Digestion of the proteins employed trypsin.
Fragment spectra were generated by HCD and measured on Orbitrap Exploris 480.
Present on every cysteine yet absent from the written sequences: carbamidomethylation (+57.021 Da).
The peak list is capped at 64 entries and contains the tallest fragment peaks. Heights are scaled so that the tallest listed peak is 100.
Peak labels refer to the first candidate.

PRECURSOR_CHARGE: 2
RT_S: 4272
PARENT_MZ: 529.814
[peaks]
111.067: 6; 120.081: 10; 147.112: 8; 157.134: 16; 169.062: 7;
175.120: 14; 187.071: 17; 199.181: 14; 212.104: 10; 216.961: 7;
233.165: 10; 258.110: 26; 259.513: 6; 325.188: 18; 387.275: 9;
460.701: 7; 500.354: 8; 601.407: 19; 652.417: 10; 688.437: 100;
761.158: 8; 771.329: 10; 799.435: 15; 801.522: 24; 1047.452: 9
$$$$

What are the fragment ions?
{"175.120": "y1", "387.275": "y3", "500.354": "y4", "601.407": "y5", "688.437": "y6", "801.522": "y7", "187.071": "b2", "258.110": "b3", "169.062": "b2-H2O"}

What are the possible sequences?
EGAISTIVLR [near certain]

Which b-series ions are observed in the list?
b2 and b3.

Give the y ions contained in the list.
y1, y3, y4, y5, y6 and y7.

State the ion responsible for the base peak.
For m/z 688.437, the assignment is y6: the last 6 residues (STIVLR), charge 1+.